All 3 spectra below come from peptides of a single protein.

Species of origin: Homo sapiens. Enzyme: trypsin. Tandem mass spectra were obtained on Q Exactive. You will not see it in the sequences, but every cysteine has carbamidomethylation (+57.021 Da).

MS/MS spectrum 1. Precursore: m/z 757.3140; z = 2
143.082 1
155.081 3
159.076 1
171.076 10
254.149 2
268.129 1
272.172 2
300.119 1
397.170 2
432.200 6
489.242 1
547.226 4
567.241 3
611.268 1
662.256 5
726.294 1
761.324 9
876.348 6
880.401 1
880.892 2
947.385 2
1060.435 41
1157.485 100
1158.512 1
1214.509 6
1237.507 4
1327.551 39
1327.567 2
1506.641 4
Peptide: GEP[+15.9949]GPP[+15.9949]ADVDDCPR (highly likely)
Peaks accounted for: [(272.17, "y_2 +PR"), (432.20, "y_3 +C"), (547.23, "y_4 +D"), (662.26, "y_5 +D"), (761.32, "y_6 +V"), (876.35, "y_7 +D"), (947.39, "y_8 +A"), (1060.44, "y_9 +P[+15.9949]"), (1157.49, "y_10 +P"), (1214.51, "y_11 +G"), (1327.55, "y_12 +P[+15.9949]"), (300.12, "b_3 +GEP[+15.9949]"), (567.24, "b_6 +GPP[+15.9949]"), (159.08, "a_2"), (143.08, "int(P[+15.9949]G-CO)"), (155.08, "int(GP)"), (171.08, "int(P[+15.9949]G)"), (268.13, "int(P[+15.9949]GP)"), (397.17, "int(EP[+15.9949]GP)"), (611.27, "int(PP[+15.9949]ADVD)")]

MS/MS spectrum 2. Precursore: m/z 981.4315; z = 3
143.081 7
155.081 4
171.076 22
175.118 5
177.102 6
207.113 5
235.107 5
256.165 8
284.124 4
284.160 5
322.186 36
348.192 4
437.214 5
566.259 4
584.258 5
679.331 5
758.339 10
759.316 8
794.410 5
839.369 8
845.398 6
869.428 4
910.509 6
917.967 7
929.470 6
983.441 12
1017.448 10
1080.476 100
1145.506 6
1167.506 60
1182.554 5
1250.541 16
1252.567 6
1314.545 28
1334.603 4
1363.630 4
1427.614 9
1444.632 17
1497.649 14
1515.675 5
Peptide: SFLMHTGAGDQGGGQALM[+15.9949]SPGSCLEDFR (almost certain)
Peaks accounted for: [(175.12, "y_1 +R"), (322.19, "y_2 +F"), (437.21, "y_3 +D"), (566.26, "y_4 +E"), (679.33, "y_5 +L"), (839.37, "y_6 +C"), (983.44, "y_8 +GS"), (1080.48, "y_9 +P"), (1167.51, "y_10 +S"), (584.26, "y_10++"), (1314.55, "y_11 +M[+15.9949]"), (1427.61, "y_12 +L"), (235.11, "b_2 +SF"), (348.19, "b_3 +L"), (845.40, "b_8"), (1017.45, "b_10 +GD"), (1145.51, "b_11 +Q"), (1444.63, "b_15"), (1515.68, "b_16 +A"), (758.34, "b_16++"), (1250.54, "y_11-CH4SO"), (1363.63, "y_12-CH4SO"), (1497.65, "b_16-H2O"), (207.11, "a_2"), (155.08, "int(PG)")]

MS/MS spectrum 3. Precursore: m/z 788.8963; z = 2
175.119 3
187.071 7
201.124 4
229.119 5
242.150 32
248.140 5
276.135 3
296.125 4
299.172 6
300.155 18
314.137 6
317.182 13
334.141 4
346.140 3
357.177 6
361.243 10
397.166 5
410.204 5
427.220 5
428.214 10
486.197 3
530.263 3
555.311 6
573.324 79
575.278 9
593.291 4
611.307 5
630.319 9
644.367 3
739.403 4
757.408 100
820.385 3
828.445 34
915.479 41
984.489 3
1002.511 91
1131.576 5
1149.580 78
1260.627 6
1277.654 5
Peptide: ADLQFSSAP[+15.9949]APDTLK (highly likely)
Peaks accounted for: [(361.24, "y_3 +TLK"), (573.32, "y_5 +PD"), (644.37, "y_6 +A"), (757.41, "y_7 +P[+15.9949]"), (828.45, "y_8 +A"), (915.48, "y_9 +S"), (1002.51, "y_10 +S"), (1149.58, "y_11 +F"), (187.07, "b_2 +AD"), (300.16, "b_3 +L"), (428.21, "b_4 +Q"), (575.28, "b_5 +F"), (820.39, "b_8 +SSA"), (555.31, "y_5-H2O"), (739.40, "y_7-H2O"), (1131.58, "y_11-H2O"), (630.32, "y_12-H2O++"), (410.20, "b_4-H2O"), (201.12, "int(DL-CO)"), (229.12, "int(DL)"), (242.15, "int(LQ)"), (248.14, "int(QF-CO)"), (276.14, "int(QF)"), (296.13, "int(PDT-H2O)"), (314.14, "int(PDT)"), (357.18, "int(DLQ)"), (427.22, "int(PDTL)"), (611.31, "int(P[+15.9949]APDTL)")]

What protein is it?
Collagen alpha-4(IV) chain (COL4A4, P53420).